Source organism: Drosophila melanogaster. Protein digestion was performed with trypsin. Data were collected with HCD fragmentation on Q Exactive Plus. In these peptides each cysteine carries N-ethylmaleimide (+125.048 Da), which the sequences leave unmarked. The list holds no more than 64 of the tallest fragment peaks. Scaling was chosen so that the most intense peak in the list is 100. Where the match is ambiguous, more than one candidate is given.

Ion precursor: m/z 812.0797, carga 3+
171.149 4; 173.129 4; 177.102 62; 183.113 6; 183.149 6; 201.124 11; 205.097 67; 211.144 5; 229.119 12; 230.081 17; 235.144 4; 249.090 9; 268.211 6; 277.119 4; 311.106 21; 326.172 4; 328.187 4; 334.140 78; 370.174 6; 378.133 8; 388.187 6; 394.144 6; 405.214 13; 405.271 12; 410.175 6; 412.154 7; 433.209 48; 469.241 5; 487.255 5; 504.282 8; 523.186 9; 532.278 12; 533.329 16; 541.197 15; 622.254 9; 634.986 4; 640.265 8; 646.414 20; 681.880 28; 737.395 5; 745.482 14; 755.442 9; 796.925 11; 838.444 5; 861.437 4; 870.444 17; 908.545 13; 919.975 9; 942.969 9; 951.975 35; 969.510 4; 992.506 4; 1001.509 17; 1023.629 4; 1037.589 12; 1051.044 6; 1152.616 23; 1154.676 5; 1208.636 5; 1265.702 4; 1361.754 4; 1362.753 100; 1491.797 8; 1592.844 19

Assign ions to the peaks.
1362.753 = y11, 334.140 = b3, 205.097 = b2, 177.102 = a2, 433.209 = b4, 951.975 = y15^2, 681.880 = y11^2, 1152.616 = y9, 311.106 = internal-YM[Oxidation], 646.414 = y5, 1592.844 = y13, 1001.509 = y16^2, 870.444 = y14^2, 533.329 = y4, 541.197 = internal-YM[Oxidation]TE, 745.482 = y6, 405.214 = a4, 908.545 = y7, 532.278 = b5, 405.271 = y3, 1037.589 = y8, 229.119 = internal-EV, 201.124 = internal-EV-CO, 796.925 = y13^2, 919.975 = y15-CH4SO^2, 249.090 = internal-M[Oxidation]T, 942.969 = y15-H2O^2, 504.282 = a5, 1491.797 = y12, 378.133 = internal-M[Oxidation]TE, 412.154 = internal-YM[Oxidation]T, 394.144 = internal-YM[Oxidation]T-H2O, 1051.044 = y17^2, 410.175 = internal-VYM[Oxidation], 268.211 = y2, 183.149 = internal-PI-CO, 737.395 = y12-H2O^2, 211.144 = internal-PI, 838.444 = y14-CH4SO^2, 969.510 = y16-CH4SO^2, 992.506 = y16-H2O^2, 277.119 = internal-FE, 861.437 = y14-H2O^2, 326.172 = internal-PID, 328.187 = internal-EVV, 1265.702 = y10

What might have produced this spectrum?
GFEVVYM[Oxidation]TEPIDEYVIQHLK[Label:13C(6)15N(2)]
How sure: 99%
Not ruled out: none

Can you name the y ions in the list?
y2, y3, y4, y5, y6, y7, y8, y9, y10, y11, y12, y13, y14, y15, y16 and y17.

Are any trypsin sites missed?
None were missed.